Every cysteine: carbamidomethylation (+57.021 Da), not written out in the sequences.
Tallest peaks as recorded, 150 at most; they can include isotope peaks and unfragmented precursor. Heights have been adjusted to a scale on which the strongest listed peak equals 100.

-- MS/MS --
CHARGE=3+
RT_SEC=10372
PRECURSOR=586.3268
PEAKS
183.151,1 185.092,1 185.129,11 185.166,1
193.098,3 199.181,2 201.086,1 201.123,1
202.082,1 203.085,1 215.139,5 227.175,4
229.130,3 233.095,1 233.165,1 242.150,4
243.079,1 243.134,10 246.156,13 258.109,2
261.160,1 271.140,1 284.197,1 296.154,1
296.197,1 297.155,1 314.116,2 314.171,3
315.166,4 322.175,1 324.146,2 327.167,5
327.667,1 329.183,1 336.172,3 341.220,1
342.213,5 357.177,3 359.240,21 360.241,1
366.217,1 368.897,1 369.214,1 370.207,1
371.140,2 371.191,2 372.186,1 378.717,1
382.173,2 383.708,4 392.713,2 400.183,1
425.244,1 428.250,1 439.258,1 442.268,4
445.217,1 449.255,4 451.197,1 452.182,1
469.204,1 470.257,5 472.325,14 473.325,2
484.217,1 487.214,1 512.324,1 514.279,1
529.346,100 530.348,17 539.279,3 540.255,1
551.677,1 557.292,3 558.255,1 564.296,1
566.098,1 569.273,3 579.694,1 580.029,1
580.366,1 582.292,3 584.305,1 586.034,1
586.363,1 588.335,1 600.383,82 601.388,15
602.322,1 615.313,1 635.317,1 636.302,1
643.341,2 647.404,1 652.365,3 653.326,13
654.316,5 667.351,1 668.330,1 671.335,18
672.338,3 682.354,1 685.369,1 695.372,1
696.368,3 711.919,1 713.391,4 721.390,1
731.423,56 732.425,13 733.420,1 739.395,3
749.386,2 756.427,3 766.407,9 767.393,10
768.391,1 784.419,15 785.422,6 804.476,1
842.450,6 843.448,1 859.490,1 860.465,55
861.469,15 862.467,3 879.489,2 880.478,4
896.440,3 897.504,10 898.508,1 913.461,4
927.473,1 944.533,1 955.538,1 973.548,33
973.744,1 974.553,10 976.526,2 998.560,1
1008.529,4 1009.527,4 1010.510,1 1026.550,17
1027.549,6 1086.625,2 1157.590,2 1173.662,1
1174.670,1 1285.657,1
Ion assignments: 246.156 y2 +AR, 359.240 y3 +L, 472.325 y4 +L, 529.346 y5 +G, 600.383 y6 +A, 731.423 y7 +M, 366.217 y7²⁺, 860.465 y8 +Q[Deamidated], 973.548 y9 +L, 1086.625 y10 +L, 1173.662 y11 +S, 185.129 b2 +IA, 314.171 b3 +E, 371.191 b4 +G, 470.257 b5 +V, 584.305 b6 +N, 671.335 b7 +S, 784.419 b8 +L, 897.504 b9 +L, 1026.550 b10 +Q[Deamidated], 1157.590 b11 +M, 1285.657 b13 +AG, 229.130 y2-NH3, 342.213 y3-NH3, 512.324 y5-NH3, 713.391 y14-H2O²⁺, 653.326 b7-H2O, 766.407 b8-H2O, 767.393 b8-NH3, 879.489 b9-H2O, 880.478 b9-NH3, 1008.529 b10-H2O, 1009.527 b10-NH3, 442.268 a5, 643.341 a7, 756.427 a8, 199.181 internal-LL-CO, 201.086 internal-AE, 201.123 internal-SL, 202.082 internal-NS, 203.085 internal-MA, 215.139 internal-LQ[Deamidated]-CO, 227.175 internal-LL, 242.150 internal-AGL, 243.134 internal-LQ[Deamidated], 258.109 internal-AEG, 271.140 internal-GVN, 284.197 internal-GLL, 297.155 internal-NSL-H2O, 315.166 internal-NSL, 357.177 internal-AEGV, 400.183 internal-EGVN, 428.250 internal-NSLL, 360.241 y3 isotope, 473.325 y4 isotope, 530.348 y5 isotope, 601.388 y6 isotope, 672.338 b7 isotope, 732.425 y7 isotope, 768.391 b8-NH3 isotope, 785.422 b8 isotope, 861.469 y8 isotope, 862.467 y8 2nd isotope, 898.508 b9 isotope, 974.553 y9 isotope, 1027.549 b10 isotope, 1174.670 y11 isotope
Shortlist:
#1 IAEGVNSLLQ[Deamidated]MAGLLAR (99%)
Monoisotopic mass: 1755.9553 Da; Matched intensity: 83%; Protein match: Replication factor C subunit 2 (RFC2, P35250); Position in protein: 327-343; Organism: Homo sapiens; Observed mass: 1755.959 Da; Order taken from the database: I1-A2, A16-R17

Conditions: The sample was prepared from Homo sapiens. Conditions of this sample: run type: fraction series; material: cell lysate tryptic digest; method: 2D SCX-RP UHPLC-MS/MS, long gradients; fraction: SCX 50 mM salt step. The proteins had been digested by trypsin. Fragmentation: HCD.